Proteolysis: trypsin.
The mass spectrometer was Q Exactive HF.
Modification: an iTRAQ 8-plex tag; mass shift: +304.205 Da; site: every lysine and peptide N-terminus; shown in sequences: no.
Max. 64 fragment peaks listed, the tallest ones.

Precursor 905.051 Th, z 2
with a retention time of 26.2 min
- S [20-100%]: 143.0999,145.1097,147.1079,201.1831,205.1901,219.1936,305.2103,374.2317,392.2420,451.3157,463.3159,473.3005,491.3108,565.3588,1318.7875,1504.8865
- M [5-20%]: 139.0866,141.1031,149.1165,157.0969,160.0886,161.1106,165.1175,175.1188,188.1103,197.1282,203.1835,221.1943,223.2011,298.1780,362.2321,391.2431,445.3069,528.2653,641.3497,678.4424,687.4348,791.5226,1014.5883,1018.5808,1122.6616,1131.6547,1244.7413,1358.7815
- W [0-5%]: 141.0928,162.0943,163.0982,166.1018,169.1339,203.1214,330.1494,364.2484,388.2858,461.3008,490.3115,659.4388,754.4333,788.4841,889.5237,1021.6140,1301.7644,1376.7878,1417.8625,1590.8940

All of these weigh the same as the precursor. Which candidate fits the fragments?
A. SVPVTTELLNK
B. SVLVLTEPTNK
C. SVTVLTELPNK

Choice A (SVPVTTELLNK).

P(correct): 0.99
Assigned peaks: 169.1339 = VP-CO internal, 197.1282 = VP internal, 305.2103 = cleaved tag, 364.2484 = a1, 392.2420 = b1, 451.3157 = y1, 463.3159 = a2, 473.3005 = b2-H2O, 491.3108 = b2, 528.2653 = PVTTE internal, 565.3588 = y2, 641.3497 = PVTTEL internal, 659.4388 = a4, 678.4424 = y3, 687.4348 = b4, 788.4841 = b5, 791.5226 = y4, 889.5237 = b6, 1018.5808 = b7, 1021.6140 = y6, 1122.6616 = y7, 1131.6547 = b8, 1244.7413 = b9, 1301.7644 = y9-NH3, 1318.7875 = y9, 1358.7815 = b10, 1417.8625 = y10